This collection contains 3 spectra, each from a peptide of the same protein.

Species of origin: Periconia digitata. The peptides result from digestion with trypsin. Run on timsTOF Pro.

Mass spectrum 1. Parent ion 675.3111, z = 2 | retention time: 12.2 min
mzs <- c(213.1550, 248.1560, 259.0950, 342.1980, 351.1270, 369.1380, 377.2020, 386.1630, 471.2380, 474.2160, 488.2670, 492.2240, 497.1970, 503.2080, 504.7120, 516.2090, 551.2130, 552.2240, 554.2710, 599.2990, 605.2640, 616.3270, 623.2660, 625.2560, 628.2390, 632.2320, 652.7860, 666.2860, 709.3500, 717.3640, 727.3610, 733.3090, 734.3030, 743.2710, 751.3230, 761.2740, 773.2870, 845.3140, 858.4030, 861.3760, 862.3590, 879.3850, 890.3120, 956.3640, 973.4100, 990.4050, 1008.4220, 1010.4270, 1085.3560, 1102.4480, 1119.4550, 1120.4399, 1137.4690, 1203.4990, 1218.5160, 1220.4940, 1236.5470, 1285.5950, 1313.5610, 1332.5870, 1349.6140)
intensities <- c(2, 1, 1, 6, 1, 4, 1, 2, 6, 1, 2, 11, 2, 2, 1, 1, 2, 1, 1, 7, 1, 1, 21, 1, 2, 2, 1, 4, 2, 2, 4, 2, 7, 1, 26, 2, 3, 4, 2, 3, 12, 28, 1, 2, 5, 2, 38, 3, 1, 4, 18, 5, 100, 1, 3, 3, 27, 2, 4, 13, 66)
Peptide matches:
1) LVEEQQMDETK: secure, 99%
Annotated peaks:
- b2, 213.16
- y2, 248.16
- b3, 342.20
- y3, 377.20
- int EQQ, 386.16
- b4, 471.24
- y4-18, 474.22
- y4, 492.22
- y8(2+), 504.71
- b5, 599.30
- y5-18, 605.26
- y5, 623.27
- b6-18, 709.35
- b6, 727.36
- y6-18, 733.31
- y6-17, 734.30
- y6, 751.32
- b7, 858.40
- y7-18, 861.38
- y7-17, 862.36
- y7, 879.39
- b8, 973.41
- y8-18, 990.41
- y8, 1008.42
- b9, 1102.45
- y9-18, 1119.46
- y9-17, 1120.44
- y9, 1137.47
- b10, 1203.50
- y10-18, 1218.52
- y10, 1236.55
- prec, 1349.61

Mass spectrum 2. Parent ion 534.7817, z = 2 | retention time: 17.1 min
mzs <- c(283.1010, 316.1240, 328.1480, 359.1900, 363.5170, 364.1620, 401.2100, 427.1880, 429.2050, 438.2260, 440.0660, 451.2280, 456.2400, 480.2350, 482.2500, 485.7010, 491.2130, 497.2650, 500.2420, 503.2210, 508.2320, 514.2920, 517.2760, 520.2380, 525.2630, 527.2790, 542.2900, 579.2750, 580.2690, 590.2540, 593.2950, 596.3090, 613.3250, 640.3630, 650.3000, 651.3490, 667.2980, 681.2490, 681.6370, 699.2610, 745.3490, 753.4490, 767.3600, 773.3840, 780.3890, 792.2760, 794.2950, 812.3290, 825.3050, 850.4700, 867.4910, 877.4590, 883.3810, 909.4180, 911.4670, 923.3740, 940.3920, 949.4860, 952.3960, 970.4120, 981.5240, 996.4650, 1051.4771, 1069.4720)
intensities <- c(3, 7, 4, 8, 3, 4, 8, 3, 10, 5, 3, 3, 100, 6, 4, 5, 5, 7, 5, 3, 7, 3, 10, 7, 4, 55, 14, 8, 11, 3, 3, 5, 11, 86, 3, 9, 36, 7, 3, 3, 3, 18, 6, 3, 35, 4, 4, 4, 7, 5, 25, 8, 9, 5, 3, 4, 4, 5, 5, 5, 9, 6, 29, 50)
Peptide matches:
1) SNNLLAPPDK: secure, 99%
Annotated peaks:
- b3, 316.12
- y3, 359.19
- a4, 401.21
- b4, 429.21
- y4-18, 438.23
- y4, 456.24
- a5, 514.29
- b5-17, 525.26
- y5, 527.28
- b5, 542.29
- b6-17, 596.31
- b6, 613.33
- y6, 640.36
- y7, 753.45
- y8-17, 850.47
- y8, 867.49
- y9, 981.52

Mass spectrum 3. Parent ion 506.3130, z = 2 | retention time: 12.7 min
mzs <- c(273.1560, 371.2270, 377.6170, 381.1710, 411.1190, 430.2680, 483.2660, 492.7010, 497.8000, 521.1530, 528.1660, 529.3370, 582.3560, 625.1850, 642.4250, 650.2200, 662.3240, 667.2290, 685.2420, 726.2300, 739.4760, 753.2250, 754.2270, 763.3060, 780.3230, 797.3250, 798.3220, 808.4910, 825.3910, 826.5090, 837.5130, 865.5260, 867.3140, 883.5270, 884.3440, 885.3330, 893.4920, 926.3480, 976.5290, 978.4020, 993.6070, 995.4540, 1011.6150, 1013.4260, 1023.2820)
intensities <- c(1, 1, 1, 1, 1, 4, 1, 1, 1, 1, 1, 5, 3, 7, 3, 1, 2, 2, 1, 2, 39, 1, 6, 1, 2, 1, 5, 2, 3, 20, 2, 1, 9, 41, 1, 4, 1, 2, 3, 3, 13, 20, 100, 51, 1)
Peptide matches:
1) KGSPLVVGVR: secure, 99%
Annotated peaks:
- b3, 273.16
- prec-17(2+), 497.80
- y5, 529.34
- b6, 582.36
- y6, 642.43
- y7, 739.48
- y8-18, 808.49
- y8, 826.51
- b9, 837.51
- y9-18, 865.53
- y9, 883.53

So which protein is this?
glutamine--fructose-6-phosphate transaminase (isomerizing) (PDIGIT_LOCUS15211, A0A9W4UTY2).

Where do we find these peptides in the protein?
LVEEQQMDETK (65-75), KGSPLVVGVR (193-202), SNNLLAPPDK (236-245).

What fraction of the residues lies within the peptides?
A total of 31 of 692 residues (4%).